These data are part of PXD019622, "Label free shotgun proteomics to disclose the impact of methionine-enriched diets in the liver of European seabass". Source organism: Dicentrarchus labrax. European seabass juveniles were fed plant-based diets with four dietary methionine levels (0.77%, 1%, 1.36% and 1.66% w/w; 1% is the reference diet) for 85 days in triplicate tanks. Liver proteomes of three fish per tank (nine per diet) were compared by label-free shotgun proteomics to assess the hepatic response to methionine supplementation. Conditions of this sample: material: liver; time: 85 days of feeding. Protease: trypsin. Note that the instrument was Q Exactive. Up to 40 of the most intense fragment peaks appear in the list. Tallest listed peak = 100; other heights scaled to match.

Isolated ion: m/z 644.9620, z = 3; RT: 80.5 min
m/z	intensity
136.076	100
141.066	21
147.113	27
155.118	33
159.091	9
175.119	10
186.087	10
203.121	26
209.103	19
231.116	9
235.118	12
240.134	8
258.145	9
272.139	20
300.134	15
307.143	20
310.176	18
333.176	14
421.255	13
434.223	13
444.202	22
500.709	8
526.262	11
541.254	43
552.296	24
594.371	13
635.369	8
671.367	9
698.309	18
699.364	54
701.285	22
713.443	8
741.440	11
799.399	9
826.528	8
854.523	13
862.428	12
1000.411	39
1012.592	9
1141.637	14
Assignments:
y1 +K	147.113
y2 +C(cam)	307.143
y3 +H	444.202
y4 +P	541.254
y5 +C(cam)	701.285
y7 +PW(ox)	1000.411
y7 2+	500.709
b2 +HA	209.103
b4 +LV	421.255
b5 +M	552.296
b6 +F	699.364
b7 +Y	862.428
a6	671.367
int. VM-CO	203.121
int. VM	231.116
int. PH	235.118
int. PW(ox)-CO	272.139
int. PW(ox)	300.134
immonium Y	136.076
immonium W	159.091
Shortlist:
1. HALVMFYAPW(ox)C(cam)PHC(cam)K	probable, 85%
2. HALVMFYAP(ox)WC(cam)PHC(cam)K	outside chance, 15%
The peaks do not settle the modification site.
Theoretical neutral mass: 1931.8633 Da
Explained intensity: 66%
Neutral mass: 1931.864 Da
Order not fixed by the main ion series: H1-A2, L3-V4, P9-W10